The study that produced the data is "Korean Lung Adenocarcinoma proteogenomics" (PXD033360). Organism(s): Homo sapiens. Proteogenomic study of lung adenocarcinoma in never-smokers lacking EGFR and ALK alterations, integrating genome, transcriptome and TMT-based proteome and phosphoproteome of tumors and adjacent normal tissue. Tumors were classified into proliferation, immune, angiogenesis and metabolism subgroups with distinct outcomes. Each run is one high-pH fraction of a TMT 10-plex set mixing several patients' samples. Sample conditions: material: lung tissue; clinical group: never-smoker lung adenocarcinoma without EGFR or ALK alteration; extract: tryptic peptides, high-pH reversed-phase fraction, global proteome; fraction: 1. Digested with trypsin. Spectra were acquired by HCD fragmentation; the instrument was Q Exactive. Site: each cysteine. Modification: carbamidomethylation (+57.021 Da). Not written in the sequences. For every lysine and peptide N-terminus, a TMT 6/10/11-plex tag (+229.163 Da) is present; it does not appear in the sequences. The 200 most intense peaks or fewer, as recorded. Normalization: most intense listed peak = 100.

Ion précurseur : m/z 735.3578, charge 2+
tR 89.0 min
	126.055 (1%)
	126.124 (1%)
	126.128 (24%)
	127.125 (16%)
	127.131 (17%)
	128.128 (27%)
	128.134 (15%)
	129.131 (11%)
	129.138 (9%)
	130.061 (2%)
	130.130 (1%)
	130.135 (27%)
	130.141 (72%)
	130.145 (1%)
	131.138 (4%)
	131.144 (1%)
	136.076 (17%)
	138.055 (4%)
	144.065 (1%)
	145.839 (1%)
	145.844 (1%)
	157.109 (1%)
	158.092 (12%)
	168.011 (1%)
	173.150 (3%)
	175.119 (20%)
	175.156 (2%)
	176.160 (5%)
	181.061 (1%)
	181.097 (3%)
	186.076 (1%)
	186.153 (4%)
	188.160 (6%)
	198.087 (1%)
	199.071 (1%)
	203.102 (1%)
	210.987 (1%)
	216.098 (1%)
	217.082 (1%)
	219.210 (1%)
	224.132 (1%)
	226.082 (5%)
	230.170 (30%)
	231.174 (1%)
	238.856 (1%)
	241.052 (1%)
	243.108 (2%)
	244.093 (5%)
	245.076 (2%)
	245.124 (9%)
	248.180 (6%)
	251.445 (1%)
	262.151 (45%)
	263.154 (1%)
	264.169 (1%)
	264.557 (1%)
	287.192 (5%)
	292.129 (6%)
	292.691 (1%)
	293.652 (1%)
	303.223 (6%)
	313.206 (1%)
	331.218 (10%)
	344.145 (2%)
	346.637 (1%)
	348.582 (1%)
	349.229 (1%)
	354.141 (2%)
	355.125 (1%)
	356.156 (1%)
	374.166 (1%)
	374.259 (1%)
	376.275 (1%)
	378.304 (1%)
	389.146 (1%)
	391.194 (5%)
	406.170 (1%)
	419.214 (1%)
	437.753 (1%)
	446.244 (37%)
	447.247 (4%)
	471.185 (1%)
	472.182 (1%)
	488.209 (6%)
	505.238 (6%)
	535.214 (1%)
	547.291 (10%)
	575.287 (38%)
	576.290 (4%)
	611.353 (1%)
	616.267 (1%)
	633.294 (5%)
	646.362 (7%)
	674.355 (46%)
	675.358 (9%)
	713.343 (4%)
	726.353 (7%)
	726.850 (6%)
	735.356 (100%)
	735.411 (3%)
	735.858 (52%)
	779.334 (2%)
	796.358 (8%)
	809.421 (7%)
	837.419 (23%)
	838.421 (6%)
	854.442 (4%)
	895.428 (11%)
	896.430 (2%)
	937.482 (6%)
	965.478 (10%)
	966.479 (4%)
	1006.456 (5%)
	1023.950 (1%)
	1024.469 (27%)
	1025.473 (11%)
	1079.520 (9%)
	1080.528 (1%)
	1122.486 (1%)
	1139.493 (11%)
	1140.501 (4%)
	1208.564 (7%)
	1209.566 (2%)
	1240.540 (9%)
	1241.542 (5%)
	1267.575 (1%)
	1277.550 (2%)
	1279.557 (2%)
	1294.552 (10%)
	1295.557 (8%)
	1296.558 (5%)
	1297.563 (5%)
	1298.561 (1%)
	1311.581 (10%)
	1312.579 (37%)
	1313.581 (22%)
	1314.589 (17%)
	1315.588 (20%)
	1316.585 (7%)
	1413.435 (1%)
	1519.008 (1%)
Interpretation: TDEVYQNESR
Match confidence: 99%
Formula: C58[13C]4H97N16[15N]O24
Monoisotopic mass: 1468.6997 Da
Bonds covered: 9 of 9
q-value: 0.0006
Protein: Myoferlin (MYOF, Q9NZM1)
Protein's organism: Homo sapiens
Precursor neutral mass: 1468.701 Da
Cleavage: one end was not made by the enzyme
Order not shown by the fragments: none
What each peak is:
- y1+, 175.119
- y2+, 262.151
- y3+, 391.194
- y4+, 505.238
- y5+, 633.294
- y6+, 796.358
- y7+, 895.428
- y8+, 1024.469
- y9+, 1139.493
- b1+, 331.218
- b2+, 446.244
- b3+, 575.287
- b4+, 674.355
- b5+, 837.419
- b6+, 965.478
- b7+, 1079.520
- b8+, 1208.564
- y1-H2O+, 157.109
- y1-NH3+, 158.092
- y2-NH3+, 245.124
- y3-NH3+, 374.166
- y4-NH3+, 488.209
- y5-NH3+, 616.267
- y6-NH3+, 779.334
- y8-H2O+, 1006.456
- a1+, 303.223
- a3+, 547.291
- a4+, 646.362
- a5+, 809.421
- a6+, 937.482
- precursor-H2O++, 726.353
- precursor++, 735.356
- internal-ES-H2O, 199.071
- internal-NE-CO, 216.098
- internal-ES, 217.082
- internal-NE-H2O, 226.082
- internal-QN, 243.108
- internal-NE, 244.093
- internal-DE, 245.076
- internal-YQ, 292.129
- internal-DEV, 344.145
- internal-YQN, 406.170
- internal-YQNE, 535.214
- Imm-Y, 136.076
- whole tag, 230.170
- tag reporter, 126.124
- tag reporter, 126.128
- tag reporter, 127.125
- tag reporter, 127.131
- tag reporter, 128.128
- tag reporter, 128.134
- tag reporter, 129.131
- tag reporter, 129.138
- tag reporter, 130.130
- tag reporter, 130.135
- tag reporter, 130.141
- tag reporter, 130.145
- tag reporter, 131.138
- tag reporter, 131.144
- whole tag isotope, 231.174
- y2+ isotope, 263.154
- b2+ isotope, 447.247
- b3+ isotope, 576.290
- b4+ isotope, 675.358
- precursor-H2O++ isotope, 726.850
- precursor++ isotope, 735.858
- b5+ isotope, 838.421
- y7+ isotope, 896.430
- b6+ isotope, 966.479
- y8+ isotope, 1025.473
- b7+ isotope, 1080.528
- y9+ isotope, 1140.501
- b8+ isotope, 1209.566